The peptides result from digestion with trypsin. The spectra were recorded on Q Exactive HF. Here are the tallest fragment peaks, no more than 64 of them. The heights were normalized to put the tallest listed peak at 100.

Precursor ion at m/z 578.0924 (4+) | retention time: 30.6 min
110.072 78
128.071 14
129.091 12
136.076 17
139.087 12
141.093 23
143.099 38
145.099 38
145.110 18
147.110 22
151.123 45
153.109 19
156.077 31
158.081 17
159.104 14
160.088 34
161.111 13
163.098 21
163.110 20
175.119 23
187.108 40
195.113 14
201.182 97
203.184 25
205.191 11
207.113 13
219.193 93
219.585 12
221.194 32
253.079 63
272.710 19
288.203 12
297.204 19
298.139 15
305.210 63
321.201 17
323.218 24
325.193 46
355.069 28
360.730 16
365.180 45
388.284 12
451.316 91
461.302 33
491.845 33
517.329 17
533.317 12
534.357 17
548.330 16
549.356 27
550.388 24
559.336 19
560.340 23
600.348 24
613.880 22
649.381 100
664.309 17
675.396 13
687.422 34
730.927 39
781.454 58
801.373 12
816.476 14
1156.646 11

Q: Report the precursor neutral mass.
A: First m/z − 1.00728, then × 4: 2308.340 Da.

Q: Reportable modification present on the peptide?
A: Yes. Reportable: an iTRAQ 8-plex tag on K2, an iTRAQ 8-plex tag on K10 and an iTRAQ 8-plex tag on K12.

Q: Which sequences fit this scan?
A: TK[iTRAQ8plex]DVTSFEDK[iTRAQ8plex]VK[iTRAQ8plex], 99%

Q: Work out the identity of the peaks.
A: 305.21 -> cleaved tag, 325.19 -> b3^2, 451.32 -> y1, 491.85 -> y3^2, 517.33 -> b2-NH3, 534.36 -> b2, 549.36 -> y4^2, 550.39 -> y2, 613.88 -> y5^2, 649.38 -> b3, 687.42 -> y6^2, 730.93 -> y7^2, 781.45 -> y8^2

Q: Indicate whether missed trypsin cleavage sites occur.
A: Cleavage was missed after K2 and K10, for a total of 2.

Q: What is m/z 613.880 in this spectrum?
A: m/z: 613.880 | Ion: y5^2 | Description: the last 5 residues (EDKVK), charge 2+

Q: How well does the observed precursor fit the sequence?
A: Calculated m/z 578.0924 implies an error of -0.1 ppm.

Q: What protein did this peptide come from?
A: Putative spectrin beta chain, non-erythrocytic 2 isoform X1 (C7M84_022168, A0A423U7J3), residues 2123 to 2134; number of other genes with the same peptide: 1.